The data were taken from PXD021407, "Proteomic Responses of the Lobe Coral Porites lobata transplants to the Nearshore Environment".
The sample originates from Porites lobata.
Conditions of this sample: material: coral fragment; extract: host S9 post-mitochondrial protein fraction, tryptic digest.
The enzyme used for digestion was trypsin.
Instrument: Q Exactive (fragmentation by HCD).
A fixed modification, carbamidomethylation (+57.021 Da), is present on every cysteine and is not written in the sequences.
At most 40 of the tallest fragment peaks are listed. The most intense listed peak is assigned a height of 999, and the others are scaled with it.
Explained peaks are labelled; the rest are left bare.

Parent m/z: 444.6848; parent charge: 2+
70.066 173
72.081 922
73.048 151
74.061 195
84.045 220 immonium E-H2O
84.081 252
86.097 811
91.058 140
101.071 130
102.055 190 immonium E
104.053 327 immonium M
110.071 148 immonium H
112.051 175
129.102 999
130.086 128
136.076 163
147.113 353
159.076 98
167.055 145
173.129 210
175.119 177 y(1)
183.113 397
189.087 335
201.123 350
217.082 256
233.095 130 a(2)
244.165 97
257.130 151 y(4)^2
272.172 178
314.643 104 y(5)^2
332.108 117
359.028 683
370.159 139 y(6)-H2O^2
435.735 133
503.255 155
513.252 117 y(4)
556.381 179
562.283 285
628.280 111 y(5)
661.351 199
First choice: MEDHSNR (uncertain, 45%)
Observed mass: 887.355 Da